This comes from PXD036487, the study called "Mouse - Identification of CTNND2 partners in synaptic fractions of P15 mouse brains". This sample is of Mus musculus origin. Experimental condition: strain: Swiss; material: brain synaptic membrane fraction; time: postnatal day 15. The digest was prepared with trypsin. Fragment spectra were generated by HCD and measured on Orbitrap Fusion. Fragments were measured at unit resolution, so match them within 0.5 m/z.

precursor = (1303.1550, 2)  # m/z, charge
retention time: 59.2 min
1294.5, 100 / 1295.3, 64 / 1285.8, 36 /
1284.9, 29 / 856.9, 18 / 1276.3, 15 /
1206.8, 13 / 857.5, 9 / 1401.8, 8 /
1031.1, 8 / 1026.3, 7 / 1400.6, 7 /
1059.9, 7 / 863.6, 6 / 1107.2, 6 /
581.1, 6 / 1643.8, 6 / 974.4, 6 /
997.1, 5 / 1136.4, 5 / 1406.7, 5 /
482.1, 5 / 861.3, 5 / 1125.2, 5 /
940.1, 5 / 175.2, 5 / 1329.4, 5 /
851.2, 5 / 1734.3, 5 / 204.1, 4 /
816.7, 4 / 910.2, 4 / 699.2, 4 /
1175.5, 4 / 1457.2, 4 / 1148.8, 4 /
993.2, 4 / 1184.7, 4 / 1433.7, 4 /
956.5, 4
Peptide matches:
#1 QQELVQKEESTVFSQAIHYANR (90%)
Molecular formula: C113H177N33O38 | Error: +0.9 ppm | Intensity explained: 28% | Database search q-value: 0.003 | From protein: Myotubularin-related protein 5 (Sbf1, Q6ZPE2) | Position in protein: 742-763 | Organism: Mus musculus | Neutral mass: 2604.295 Da | Residues the ladder does not order: E3-S10, T11-V12, F13-N21
Interpreted peaks:
| m/z | ion |
|---|---|
| 175.2 | y_1+ |
| 1175.5 | y_20++ |
| 1206.8 | y_10+ |
| 1294.5 | p-H2O++ |
| 1406.7 | y_12+ |